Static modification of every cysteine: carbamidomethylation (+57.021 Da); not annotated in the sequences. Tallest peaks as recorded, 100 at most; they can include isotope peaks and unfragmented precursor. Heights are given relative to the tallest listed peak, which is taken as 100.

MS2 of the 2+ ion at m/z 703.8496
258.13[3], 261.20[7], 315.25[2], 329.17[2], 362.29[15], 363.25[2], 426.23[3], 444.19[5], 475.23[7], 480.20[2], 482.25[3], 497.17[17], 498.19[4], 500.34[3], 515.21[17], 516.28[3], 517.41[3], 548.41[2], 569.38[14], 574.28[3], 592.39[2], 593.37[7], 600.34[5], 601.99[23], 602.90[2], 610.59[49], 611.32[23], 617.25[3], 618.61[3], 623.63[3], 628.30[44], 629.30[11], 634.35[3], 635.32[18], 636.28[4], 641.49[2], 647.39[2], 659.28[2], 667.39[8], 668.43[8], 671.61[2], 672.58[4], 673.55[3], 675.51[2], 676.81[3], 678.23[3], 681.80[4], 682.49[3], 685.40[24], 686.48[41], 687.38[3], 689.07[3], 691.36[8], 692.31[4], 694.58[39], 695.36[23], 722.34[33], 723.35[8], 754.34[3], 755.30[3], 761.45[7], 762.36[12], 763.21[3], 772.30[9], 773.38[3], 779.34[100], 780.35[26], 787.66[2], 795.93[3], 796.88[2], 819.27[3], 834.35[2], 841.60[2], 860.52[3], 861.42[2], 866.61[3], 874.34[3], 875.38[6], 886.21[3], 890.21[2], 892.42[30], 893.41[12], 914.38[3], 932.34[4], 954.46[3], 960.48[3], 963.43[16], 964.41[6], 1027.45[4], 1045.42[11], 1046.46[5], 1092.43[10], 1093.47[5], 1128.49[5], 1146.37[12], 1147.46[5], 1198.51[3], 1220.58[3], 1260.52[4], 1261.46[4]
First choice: SVQEALGSCLTNK [99%]
Modifications: only the fixed ones
Molecular formula: C57H99N17O22S
Explained intensity: 75%
Cleavages seen: 11 of 12
Fragment ions: 261.20 -> y2, 315.25 -> b3, 362.29 -> y3, 363.25 -> y3 isotope, 426.23 -> b4-H2O, 444.19 -> b4, 475.23 -> y4, 497.17 -> b5-H2O, 515.21 -> b5, 516.28 -> b5 isotope, 600.34 -> a6, 601.99 -> y11-H2O++, 610.59 -> y11++, 611.32 -> b6-NH3, 617.25 -> y5-H2O, 628.30 -> b6, 629.30 -> b6 isotope, 635.32 -> y5, 636.28 -> y5 isotope, 667.39 -> b7-H2O, 685.40 -> b7, 694.58 -> precursor-H2O++, 722.34 -> y6, 723.35 -> y6 isotope, 754.34 -> b8-H2O, 755.30 -> b8-NH3, 762.36 -> y7-NH3, 763.21 -> y7-NH3 isotope, 772.30 -> b8, 773.38 -> b8 isotope, 779.34 -> y7, 780.35 -> y7 isotope, 875.38 -> y8-NH3, 892.42 -> y8, 893.41 -> y8 isotope, 914.38 -> b9-H2O, 932.34 -> b9, 963.43 -> y9, 964.41 -> y9 isotope, 1027.45 -> b10-H2O, 1045.42 -> b10, 1046.46 -> b10 isotope, 1092.43 -> y10, 1093.47 -> y10 isotope, 1128.49 -> b11-H2O, 1146.37 -> b11, 1147.46 -> b11 isotope, 1220.58 -> y11, 1260.52 -> b12, 1261.46 -> b12 isotope

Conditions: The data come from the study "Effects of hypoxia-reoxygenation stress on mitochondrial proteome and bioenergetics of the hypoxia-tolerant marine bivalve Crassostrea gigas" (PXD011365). The sample derives from Magallana gigas. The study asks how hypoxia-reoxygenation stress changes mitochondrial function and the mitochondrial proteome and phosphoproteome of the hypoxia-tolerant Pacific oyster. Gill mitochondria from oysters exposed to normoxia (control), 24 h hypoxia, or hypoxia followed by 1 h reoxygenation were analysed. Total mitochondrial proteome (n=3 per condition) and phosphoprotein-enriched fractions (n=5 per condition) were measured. Sample conditions: material: gill mitochondria; extract: phosphoprotein-enriched mitochondrial proteins. The proteins were cleaved with trypsin. MS2 resolution: low (0.5 m/z tolerance).